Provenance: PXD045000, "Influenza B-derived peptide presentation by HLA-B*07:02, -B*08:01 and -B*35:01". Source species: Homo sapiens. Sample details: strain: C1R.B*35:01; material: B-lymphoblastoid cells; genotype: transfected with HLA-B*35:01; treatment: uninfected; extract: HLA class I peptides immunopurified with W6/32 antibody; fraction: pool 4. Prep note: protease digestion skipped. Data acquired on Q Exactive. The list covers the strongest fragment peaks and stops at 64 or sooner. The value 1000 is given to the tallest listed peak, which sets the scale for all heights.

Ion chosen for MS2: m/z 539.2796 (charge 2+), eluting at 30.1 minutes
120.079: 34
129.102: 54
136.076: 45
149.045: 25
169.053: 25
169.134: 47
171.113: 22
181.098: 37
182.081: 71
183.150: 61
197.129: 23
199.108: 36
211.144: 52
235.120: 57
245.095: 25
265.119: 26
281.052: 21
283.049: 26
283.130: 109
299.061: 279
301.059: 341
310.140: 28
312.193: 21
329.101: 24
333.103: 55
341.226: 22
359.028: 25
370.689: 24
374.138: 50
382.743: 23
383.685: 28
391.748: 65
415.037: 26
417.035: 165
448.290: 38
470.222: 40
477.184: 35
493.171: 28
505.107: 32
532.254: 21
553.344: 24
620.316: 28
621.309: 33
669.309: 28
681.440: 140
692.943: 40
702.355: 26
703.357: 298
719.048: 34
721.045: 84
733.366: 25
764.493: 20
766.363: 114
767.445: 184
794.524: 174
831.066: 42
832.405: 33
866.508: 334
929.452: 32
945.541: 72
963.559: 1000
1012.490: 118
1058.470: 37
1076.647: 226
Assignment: TPLPHGTHAF
Reliability: 75%
Precursor neutral mass: 1076.545 Da
Marked peaks: 766.363 = y7; 181.098 = b2-H2O; 199.108 = b2; 120.079 = F immonium; 383.685 = y7^2+; 669.309 = y6; 171.113 = a2; 532.254 = y5; 312.193 = b3
Probably mixed in: LPVSRIKTY/2 at m/z 538.83, with 182.081 = y1; 211.144 = b2; 283.130 = y2; 553.344 = b5; 767.445 = y6; 794.524 = b7; 866.508 = y7; 963.559 = y8